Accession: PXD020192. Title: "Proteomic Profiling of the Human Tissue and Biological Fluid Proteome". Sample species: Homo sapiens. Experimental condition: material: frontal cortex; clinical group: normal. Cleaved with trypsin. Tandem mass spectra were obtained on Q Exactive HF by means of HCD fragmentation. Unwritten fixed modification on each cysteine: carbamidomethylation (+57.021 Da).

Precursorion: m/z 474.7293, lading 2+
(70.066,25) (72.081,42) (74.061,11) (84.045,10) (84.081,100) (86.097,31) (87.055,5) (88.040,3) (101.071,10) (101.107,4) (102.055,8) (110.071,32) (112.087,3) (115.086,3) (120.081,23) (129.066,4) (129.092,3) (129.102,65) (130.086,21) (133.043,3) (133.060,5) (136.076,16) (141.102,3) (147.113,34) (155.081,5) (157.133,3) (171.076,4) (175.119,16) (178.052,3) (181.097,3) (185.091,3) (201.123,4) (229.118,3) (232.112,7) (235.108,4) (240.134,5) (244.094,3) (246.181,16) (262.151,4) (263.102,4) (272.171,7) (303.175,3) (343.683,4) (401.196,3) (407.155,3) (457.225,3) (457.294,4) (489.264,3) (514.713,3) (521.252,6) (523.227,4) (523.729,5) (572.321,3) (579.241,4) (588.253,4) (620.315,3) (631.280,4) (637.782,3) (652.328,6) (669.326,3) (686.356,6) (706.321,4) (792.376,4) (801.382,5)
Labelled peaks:
175.12: y1
272.17: y2
572.32: y5
686.36: y6
343.68: y6^2
801.38: y7
401.20: y7^2
263.10: b2
669.33: y6-NH3
235.11: a2
70.07: immonium P
84.08: immonium K-NH3
87.06: immonium N
88.04: immonium D
101.11: immonium K
112.09: immonium R-NH3
120.08: immonium F
Peptide call: FDNDGKPR - fairly confident
PTMs: none | Explained intensity: 34% | Cleavages seen: 5 of 7 | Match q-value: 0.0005 | Protein match: Protein phosphatase 3 catalytic subunit alpha (PPP3CA, Q08209) | Protein positions: 35-42 | Order not fixed by the main ion series: D4-K6